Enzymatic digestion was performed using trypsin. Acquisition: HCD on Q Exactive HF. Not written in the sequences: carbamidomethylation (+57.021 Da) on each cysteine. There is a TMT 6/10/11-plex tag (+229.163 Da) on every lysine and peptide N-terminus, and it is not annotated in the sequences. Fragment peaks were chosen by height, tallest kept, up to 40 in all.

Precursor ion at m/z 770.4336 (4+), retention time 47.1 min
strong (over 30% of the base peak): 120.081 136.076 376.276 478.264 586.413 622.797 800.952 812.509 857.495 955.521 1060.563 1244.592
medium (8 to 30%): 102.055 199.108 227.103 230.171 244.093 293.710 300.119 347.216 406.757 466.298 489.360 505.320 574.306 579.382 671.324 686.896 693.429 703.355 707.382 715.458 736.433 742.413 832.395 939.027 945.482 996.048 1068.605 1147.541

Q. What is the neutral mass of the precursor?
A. In daltons, 3077.705, from (m/z − 1.00728) × 4.

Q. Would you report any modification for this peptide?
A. No modifications to list.

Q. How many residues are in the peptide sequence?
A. 20 amino acid residues.

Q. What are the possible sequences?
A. NALKQETEVELYNEFPEPIK
Estimated probability: 0.99
Alternatives: -

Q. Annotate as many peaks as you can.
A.
586.413	y3
812.509	y5
800.952	b10 2+
857.495	b11 2+
120.081	imm F
376.276	y1
1060.563	b14 2+
136.076	imm Y
293.710	y3 2+
227.103	int PE
686.896	b8 2+
996.048	b13 2+
736.433	b9 2+
939.027	b12 2+
406.757	y5 2+
199.108	int PE-CO
230.171	cleaved tag
244.093	int NE
715.458	y4
102.055	imm E
489.360	y2
Probably co-isolated: HVINFDLPSDIEEYVHR (3+), giving b2 466.298, b3 579.382, b4 693.429, y5 703.355, y6 832.395, y7 945.482, b6 955.521, b7 1068.605, y9 1147.541, y10 1244.592